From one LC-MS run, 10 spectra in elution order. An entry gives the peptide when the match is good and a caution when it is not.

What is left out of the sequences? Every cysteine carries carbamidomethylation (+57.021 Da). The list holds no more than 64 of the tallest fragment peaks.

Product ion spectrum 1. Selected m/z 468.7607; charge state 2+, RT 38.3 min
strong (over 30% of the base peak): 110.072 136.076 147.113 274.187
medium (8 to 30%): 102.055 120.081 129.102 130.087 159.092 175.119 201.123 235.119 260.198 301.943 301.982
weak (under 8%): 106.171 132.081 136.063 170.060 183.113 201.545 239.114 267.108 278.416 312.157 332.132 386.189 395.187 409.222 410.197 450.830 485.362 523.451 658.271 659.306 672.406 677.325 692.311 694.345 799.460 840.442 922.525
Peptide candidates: unidentified

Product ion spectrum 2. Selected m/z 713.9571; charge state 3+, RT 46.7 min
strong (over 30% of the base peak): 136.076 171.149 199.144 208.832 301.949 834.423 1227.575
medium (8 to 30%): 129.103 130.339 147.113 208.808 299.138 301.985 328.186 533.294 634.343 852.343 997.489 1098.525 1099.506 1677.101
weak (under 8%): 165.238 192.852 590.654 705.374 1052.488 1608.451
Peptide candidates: no peptide assigned
Several fragments fit a peptide of similar m/z: VVETYEATSAEVK [z=2] - 147.113 -> y1, 199.144 -> b2, 328.186 -> b3, 533.294 -> y5, 634.343 -> y6, 705.374 -> y7, 834.423 -> y8, 997.489 -> y9, 1098.525 -> y10, 1227.575 -> y11

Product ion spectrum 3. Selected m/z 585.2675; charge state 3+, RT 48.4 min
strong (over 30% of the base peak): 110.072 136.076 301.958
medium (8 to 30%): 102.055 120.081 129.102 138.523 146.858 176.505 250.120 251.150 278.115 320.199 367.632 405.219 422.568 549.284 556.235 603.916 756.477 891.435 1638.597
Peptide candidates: {"KKCEVNFEYMDYK": "55%"}
Peak identities: 556.235 -> y4, 129.102 -> b2^2+ +KK, 102.055 -> immonium E, 120.081 -> immonium F, 136.076 -> immonium Y

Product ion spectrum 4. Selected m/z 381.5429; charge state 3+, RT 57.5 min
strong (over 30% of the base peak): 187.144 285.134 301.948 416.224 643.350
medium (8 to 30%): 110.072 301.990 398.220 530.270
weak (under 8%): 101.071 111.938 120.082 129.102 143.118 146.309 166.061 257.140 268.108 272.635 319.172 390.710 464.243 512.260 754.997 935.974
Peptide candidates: {"KSSAPTAVPER": "35%"}
Peak identities: 464.243 -> y9^2+, 643.350 -> b7

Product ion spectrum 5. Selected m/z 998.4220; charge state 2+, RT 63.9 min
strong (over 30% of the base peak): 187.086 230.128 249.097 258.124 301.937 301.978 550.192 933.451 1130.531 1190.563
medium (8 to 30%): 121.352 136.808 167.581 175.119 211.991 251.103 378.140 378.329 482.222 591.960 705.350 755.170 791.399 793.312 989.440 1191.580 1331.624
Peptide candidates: no peptide assigned

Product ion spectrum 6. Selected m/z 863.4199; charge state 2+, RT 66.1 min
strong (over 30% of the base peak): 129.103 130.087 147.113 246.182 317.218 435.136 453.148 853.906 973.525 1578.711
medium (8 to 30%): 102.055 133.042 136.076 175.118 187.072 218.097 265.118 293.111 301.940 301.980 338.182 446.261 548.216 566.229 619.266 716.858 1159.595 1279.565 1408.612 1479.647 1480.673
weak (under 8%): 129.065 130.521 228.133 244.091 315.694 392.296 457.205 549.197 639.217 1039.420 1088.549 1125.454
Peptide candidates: not identified

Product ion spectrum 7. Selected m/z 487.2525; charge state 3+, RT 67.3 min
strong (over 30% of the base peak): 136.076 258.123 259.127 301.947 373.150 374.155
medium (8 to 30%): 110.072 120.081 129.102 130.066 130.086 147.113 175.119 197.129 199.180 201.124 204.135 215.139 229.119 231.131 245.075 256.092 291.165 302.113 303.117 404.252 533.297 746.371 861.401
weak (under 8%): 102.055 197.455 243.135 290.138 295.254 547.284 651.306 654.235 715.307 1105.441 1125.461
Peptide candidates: {"LDHVEGYLELSGK": "99%"}
Modifications: none
Peak identities: 147.113 -> y1 +K, 204.135 -> y2 +G, 291.165 -> y3 +S, 404.252 -> y4 +L, 533.297 -> y5 +E, 229.119 -> b2 +LD, 651.306 -> b6, 129.102 -> y1-18, 130.086 -> y1-17, 201.124 -> a2, 102.055 -> immonium E, 110.072 -> immonium H, 136.076 -> immonium Y

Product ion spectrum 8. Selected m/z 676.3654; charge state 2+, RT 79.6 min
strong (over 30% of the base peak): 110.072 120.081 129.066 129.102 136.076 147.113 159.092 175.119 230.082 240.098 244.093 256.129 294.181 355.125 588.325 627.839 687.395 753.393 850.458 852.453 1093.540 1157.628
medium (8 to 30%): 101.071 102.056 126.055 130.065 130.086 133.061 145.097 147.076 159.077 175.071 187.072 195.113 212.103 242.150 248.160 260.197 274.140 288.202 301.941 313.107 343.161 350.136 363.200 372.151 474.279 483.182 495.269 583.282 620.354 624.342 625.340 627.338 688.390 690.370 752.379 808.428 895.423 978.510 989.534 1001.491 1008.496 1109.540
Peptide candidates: no peptide assigned

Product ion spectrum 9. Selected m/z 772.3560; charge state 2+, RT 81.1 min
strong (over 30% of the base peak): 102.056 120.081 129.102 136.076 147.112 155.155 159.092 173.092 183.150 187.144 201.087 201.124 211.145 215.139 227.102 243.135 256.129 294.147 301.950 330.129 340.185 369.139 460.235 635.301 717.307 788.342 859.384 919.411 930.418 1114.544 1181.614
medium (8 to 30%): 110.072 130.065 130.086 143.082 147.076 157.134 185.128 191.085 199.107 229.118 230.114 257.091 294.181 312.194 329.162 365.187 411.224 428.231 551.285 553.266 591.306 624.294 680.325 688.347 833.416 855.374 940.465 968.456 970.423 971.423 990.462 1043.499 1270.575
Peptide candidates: unidentified

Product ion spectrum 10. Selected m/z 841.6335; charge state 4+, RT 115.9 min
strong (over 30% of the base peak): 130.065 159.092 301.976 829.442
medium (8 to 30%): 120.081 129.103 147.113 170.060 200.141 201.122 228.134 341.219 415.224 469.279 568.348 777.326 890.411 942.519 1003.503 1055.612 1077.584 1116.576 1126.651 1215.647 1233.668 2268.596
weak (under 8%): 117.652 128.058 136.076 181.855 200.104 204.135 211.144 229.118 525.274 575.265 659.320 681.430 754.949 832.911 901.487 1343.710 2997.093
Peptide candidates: no peptide assigned

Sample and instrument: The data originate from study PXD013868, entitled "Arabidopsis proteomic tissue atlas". The sample material stems from Arabidopsis thaliana. Tissues homogenized, trypsin digested; full proteome fractionated by hydrophilic strong anion exchange (24 fractions), phosphopeptides IMAC-enriched and basic RP fractionated; native SEC (Superose 6, 80 fractions); DDA on Q Exactive HF. Experimental condition: strain: Columbia-0; genotype: wild type. Proteolytic enzyme: trypsin. Data were collected with HCD fragmentation on Q Exactive HF.